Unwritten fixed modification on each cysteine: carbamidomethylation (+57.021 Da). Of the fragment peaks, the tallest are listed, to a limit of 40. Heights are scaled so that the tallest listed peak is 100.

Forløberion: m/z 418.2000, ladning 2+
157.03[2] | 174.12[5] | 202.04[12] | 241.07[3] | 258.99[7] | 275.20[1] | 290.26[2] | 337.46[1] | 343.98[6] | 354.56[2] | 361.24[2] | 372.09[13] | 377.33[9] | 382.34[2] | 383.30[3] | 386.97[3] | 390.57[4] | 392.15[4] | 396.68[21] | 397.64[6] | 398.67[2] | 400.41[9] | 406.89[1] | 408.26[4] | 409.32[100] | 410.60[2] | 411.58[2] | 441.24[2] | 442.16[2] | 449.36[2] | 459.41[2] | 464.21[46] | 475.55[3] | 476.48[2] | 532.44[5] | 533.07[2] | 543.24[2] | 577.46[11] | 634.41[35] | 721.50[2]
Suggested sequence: NSGLSSDR (prob. 99%)
Modified residues: none
Formula: C31H54N12O15
Monoisotopic mass: 834.3832 Da
Mass error: +2.7 ppm
Share of listed intensity explained: 73%
Protein: Clostridial hydrophobic W (FXB42_00070, A0A5D0WVC5)
Protein positions: 468-475
Residues whose order the peaks leave open: D7-R8
Annotated peaks: 174.12: a2, 202.04: b2, 241.07: b3-H2O, 258.99: b3, 290.26: y2, 361.24: y7++, 372.09: b4, 377.33: y3, 409.32: precursor-H2O++, 441.24: b5-H2O, 459.41: b5, 464.21: y4, 577.46: y5, 634.41: y6

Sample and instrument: Species listed for the study: Acetobacterium wieringae and Anaerotignum neopropionicum DSM 3847. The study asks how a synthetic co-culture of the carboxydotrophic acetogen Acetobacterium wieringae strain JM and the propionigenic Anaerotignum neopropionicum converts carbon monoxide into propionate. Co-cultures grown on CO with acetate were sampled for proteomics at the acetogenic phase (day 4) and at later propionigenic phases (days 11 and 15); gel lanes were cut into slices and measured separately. Sample details: strain: Acetobacterium wieringae strain JM + Anaerotignum neopropionicum DSM 3847; material: cell pellet; treatment: carbon monoxide with 20 mM acetate; medium: basal medium with 1 mM formate, 0.1 g/L yeast extract, 20 mM acetate, CO/N2/CO2 (50:30:20) headspace; time: day 4; extract: SDS lysate, in-gel trypsin digest; fraction: gel slice 2. The protease used was trypsin. For these measurements the instrument was LTQ Orbitrap and fragmentation was done by CID. The fragment scans are low resolution (about ±0.5 m/z).